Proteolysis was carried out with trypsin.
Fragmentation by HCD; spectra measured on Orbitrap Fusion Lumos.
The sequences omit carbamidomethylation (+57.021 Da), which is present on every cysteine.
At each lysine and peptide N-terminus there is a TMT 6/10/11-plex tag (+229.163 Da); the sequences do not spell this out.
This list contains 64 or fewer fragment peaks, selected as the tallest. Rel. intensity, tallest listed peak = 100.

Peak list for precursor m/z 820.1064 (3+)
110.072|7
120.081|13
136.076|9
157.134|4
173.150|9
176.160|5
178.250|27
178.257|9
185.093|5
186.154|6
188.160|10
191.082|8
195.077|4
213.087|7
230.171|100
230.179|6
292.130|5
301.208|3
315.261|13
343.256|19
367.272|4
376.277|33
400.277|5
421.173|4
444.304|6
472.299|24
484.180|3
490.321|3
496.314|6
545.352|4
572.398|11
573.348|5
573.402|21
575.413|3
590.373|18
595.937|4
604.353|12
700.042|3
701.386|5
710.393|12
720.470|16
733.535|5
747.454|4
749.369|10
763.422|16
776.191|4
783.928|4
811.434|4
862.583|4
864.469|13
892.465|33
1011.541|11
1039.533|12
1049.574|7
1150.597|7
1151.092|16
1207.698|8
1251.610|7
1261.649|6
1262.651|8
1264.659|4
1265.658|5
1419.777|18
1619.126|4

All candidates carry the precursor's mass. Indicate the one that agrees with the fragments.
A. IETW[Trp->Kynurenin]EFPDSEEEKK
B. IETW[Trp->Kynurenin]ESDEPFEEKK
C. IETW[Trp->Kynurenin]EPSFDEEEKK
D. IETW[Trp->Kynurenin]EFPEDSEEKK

Candidate A. The number of matched b and y ions is 17 for A, 11 for B, 11 for C and 14 for D.

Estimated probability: 0.90
Identified fragments: [(376.277, "y1"), (733.535, "y2"), (367.272, "y2^2+"), (862.583, "y3"), (496.314, "y4^2+"), (1207.698, "y6"), (604.353, "y6^2+"), (1419.777, "y8"), (710.393, "y8^2+"), (783.928, "y9^2+"), (343.256, "b1"), (472.299, "b2"), (573.348, "b3"), (763.422, "b4"), (892.465, "b5"), (1039.533, "b6"), (1251.610, "b8"), (701.386, "y8-18^2+"), (315.261, "a1"), (444.304, "a2"), (545.352, "a3"), (864.469, "a5"), (1011.541, "a6"), (421.173, "int ETW[Trp->Kynurenin]"), (120.081, "immonium F"), (230.171, "intact tag")]